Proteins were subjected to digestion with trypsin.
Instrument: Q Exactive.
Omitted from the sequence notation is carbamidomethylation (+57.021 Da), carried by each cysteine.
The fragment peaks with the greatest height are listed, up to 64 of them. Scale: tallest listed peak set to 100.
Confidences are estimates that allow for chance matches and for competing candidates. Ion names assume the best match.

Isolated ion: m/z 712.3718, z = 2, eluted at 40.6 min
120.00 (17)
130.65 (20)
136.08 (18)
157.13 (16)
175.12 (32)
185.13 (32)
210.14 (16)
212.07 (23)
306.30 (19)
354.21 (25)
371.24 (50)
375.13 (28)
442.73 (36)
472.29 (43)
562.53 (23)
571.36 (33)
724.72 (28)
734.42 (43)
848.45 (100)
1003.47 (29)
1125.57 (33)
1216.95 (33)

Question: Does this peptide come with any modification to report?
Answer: No, none.

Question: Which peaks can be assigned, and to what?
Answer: 175.12 y1; 371.24 y3; 472.29 y4; 571.36 y5; 734.42 y6; 848.45 y7; 1125.57 y9; 185.13 b2; 354.21 y3-NH3; 157.13 a2; 136.08 imm. Y

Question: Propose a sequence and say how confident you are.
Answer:
* IANNYNYVTPVR - 0.99

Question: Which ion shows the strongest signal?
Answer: What appears at m/z 848.45 is y7, namely the last 7 residues (NYVTPVR), charge 1+.

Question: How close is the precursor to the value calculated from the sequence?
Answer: Taking 712.3701 as the calculated m/z, the error equals +2.4 ppm.